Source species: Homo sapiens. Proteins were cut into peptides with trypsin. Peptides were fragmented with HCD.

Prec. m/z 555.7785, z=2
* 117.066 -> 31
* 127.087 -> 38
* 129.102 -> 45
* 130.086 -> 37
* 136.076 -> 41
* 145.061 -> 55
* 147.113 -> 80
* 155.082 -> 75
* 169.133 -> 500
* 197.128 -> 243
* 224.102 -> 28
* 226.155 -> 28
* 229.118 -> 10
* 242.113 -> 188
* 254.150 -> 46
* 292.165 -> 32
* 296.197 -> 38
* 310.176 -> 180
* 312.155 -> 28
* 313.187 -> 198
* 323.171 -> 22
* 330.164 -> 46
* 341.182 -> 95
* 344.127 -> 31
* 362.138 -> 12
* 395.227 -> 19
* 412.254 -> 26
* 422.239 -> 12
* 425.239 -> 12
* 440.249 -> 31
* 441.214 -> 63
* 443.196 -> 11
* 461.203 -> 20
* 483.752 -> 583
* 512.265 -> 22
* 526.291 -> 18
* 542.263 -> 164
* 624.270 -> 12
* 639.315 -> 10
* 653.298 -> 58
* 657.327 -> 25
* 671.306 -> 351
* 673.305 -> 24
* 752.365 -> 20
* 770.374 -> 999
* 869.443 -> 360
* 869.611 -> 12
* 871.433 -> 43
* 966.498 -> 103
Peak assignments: y1 147.11, y2 310.18, y3 441.21, y4 542.26, y5 671.31, y6 770.37, y7 869.44, y8 966.50, y8++ 483.75, y9++ 512.27, b2 145.06, b3 242.11, b4 341.18, b5 440.25, y1-H2O 129.10, y1-NH3 130.09, y2-H2O 292.17, y5-H2O 653.30, y6-H2O 752.37, b3-H2O 224.10, b4-H2O 323.17, b5-H2O 422.24, a2 117.07, a4 313.19, a5 412.25, int GP-CO 127.09, int GP 155.08, int PV-CO 169.13, int PV 197.13, int VQ[+0.9840] 229.12, int GPV 254.15, int PVV 296.20, int VQ[+0.9840]T-H2O 312.16, int VQ[+0.9840]T 330.16, int Q[+0.9840]TM-H2O 344.13, int Q[+0.9840]TM 362.14, int PVVQ[+0.9840] 425.24, int VQ[+0.9840]TM 461.20, int PVVQ[+0.9840]T 526.29, int PVVQ[+0.9840]TM 657.33, immonium Y 136.08
Possible identities: {"SGPVVQ[+0.9840]TMYK": "99%"}
Modifications: deamidation on Q6
From protein: Homeobox protein TGIF2LY (TGIF2LY, Q8IUE0)
Taxon: Homo sapiens
Stretches of unproven order: none